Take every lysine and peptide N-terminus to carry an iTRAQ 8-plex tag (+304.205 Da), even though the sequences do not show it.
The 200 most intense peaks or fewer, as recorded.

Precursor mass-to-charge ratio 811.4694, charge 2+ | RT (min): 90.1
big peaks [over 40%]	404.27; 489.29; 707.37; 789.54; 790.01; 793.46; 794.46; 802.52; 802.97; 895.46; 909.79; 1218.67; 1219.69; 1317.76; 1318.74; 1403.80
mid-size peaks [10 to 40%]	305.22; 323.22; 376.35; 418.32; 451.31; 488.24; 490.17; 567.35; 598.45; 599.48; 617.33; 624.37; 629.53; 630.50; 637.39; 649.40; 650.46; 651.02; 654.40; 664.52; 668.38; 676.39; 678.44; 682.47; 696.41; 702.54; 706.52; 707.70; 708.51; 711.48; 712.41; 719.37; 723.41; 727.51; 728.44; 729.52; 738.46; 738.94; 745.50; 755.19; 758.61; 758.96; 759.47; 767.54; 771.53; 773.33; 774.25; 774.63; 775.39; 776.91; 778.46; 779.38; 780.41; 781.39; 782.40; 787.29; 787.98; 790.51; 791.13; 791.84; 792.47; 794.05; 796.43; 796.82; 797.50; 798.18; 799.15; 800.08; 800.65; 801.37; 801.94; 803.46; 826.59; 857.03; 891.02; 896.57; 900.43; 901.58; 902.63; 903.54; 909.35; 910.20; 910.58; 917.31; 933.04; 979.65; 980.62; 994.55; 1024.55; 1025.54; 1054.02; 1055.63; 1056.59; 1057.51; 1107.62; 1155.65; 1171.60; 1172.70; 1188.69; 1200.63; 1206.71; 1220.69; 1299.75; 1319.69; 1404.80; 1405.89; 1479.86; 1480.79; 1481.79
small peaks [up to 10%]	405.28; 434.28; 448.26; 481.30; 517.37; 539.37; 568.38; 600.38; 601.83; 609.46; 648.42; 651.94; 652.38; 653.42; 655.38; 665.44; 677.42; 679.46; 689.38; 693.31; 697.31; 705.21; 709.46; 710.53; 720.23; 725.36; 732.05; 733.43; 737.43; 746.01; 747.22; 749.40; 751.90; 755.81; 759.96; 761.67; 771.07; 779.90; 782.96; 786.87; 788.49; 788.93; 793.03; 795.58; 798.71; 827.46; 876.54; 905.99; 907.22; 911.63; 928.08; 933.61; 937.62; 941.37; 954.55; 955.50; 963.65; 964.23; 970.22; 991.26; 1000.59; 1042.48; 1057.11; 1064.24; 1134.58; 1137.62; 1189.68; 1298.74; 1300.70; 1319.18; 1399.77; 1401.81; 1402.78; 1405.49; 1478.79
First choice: VYTQVEFK (high)
Modifications: only the fixed ones | Elemental formula: C62[13C]14H120N16[15N]2O20 | Calculated mass: 1620.9337 Da | Matched intensity: 23% | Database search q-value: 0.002 | Observed mass: 1620.924 Da | Order not fixed by the main ion series: none
Peak labels: 451.31: y1; 598.45: y2; 727.51: y3; 954.55: y5; 1055.63: y6; 1218.67: y7; 404.27: b1; 567.35: b2; 668.38: b3; 796.43: b4; 895.46: b5; 1024.55: b6; 1171.60: b7; 434.28: y1-NH3; 650.46: b3-H2O; 778.46: b4-H2O; 376.35: a1; 539.37: a2; 802.52: precursor-H2O(2+); 405.28: b1 13C; 568.38: b2 13C; 599.48: y2 13C; 728.44: y3 13C; 896.57: b5 13C; 1025.54: b6 13C; 1056.59: y6 13C; 1172.70: b7 13C; 1219.69: y7 13C

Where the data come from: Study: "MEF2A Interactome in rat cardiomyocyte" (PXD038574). The biological material was derived from Rattus norvegicus. Anti-Flag magnetic bead IP, acidic elution, trypsin digestion, iTRAQ 6-plex labelling, pooled, C18 desalting and high-pH reversed-phase fractionation; nano-LC C18 on Orbitrap Fusion with SPS-MS3 quantification. Sample details: strain: Sprague Dawley; material: primary neonatal cardiomyocytes; treatment: anti-Flag immunoprecipitation; medium: DMEM/F12 with 10% fetal bovine serum; mixed conditions: 3 Flag-MEF2A transfected and 3 non-transfected control IPs. Digestion protease: trypsin. Measured on Orbitrap Fusion (CID). Fragments were measured at unit resolution, so match them within 0.5 m/z.